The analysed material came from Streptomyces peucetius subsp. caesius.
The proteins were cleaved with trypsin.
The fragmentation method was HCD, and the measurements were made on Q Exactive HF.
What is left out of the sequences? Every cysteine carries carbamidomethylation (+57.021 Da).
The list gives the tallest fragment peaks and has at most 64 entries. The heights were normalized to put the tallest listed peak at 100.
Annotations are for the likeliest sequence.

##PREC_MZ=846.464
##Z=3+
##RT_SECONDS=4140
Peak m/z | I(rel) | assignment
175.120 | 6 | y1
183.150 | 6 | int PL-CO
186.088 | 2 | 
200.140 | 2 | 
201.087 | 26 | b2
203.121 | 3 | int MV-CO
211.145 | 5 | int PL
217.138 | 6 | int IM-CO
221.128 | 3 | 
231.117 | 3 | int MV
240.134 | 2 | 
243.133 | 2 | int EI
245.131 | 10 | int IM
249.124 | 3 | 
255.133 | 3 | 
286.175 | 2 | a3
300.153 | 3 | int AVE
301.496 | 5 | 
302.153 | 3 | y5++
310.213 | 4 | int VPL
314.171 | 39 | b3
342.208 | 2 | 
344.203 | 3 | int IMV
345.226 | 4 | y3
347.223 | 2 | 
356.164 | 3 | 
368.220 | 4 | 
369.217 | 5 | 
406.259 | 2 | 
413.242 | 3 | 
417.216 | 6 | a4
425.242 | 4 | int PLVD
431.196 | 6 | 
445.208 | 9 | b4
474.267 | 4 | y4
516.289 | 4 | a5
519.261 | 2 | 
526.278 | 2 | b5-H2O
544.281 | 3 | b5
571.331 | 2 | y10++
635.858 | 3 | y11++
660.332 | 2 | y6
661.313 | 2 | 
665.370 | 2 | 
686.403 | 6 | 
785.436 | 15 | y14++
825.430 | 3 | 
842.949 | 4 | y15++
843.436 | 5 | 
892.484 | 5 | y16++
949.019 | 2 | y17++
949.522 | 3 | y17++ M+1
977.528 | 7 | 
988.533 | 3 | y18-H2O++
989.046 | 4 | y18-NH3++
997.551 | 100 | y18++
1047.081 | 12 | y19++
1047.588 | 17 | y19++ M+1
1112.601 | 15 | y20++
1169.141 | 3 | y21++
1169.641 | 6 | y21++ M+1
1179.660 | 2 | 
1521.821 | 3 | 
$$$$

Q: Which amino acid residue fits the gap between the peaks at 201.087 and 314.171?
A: The interval measures 113.084 and matches leucine or isoleucine (L/I), residue mass 113.084.

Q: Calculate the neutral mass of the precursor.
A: Evaluating 3 × (m/z − 1.00728) gives 2536.370 Da.

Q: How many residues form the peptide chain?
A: Residues: 23.

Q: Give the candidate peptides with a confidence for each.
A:
  AEIMVPLVDAVEELRLVGEEVAR (very high, 99%)

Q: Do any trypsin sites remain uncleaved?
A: Total missed: 1 (after R15).

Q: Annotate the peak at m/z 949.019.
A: You are looking at y17++ at m/z 949.019, which corresponds to the last 17 residues (LVDAVEELRLVGEEVAR), charge 2+.

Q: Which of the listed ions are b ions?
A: b2, b3, b4 and b5.